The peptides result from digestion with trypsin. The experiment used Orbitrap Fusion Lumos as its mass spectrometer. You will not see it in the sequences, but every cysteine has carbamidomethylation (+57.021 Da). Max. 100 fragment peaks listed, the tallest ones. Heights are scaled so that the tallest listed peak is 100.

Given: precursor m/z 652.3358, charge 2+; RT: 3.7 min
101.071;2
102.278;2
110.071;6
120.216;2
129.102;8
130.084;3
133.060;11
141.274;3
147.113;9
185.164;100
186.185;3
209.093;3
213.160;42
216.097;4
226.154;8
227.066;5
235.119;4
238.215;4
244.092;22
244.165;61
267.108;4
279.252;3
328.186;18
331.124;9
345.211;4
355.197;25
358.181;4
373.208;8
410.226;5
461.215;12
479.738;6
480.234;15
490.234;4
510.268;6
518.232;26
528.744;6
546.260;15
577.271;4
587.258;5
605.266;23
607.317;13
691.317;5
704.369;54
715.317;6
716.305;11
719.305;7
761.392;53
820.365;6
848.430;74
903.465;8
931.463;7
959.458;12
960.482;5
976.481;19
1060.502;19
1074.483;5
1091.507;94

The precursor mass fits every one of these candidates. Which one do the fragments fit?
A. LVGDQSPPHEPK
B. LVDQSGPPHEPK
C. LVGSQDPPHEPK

The peptide is LVDQSGPPHEPK (B). Matches (b and y ions) = 11 for A, 15 for B and 11 for C.

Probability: 99%
Marked peaks: immonium Q = 101.071 | immonium H = 110.071 | y1-H2O = 129.102 | y1-NH3 = 130.084 | y1 = 147.113 | a2 = 185.164 | b2 = 213.160 | int QS = 216.097 | y2-H2O = 226.154 | int PH = 235.119 | int DQ = 244.092 | y2 = 244.165 | int HE = 267.108 | b3 = 328.186 | int DQS = 331.124 | y3-H2O = 355.197 | y3 = 373.208 | int PPHE = 461.215 | y9-H2O++ = 479.738 | y9-NH3++ = 480.234 | y4 = 510.268 | y10++ = 546.260 | y5 = 607.317 | y6 = 704.369 | y7 = 761.392 | y8 = 848.430 | a9 = 903.465 | b9 = 931.463 | y9-NH3 = 959.458 | y9 = 976.481 | b10 = 1060.502 | y10-NH3 = 1074.483 | y10 = 1091.507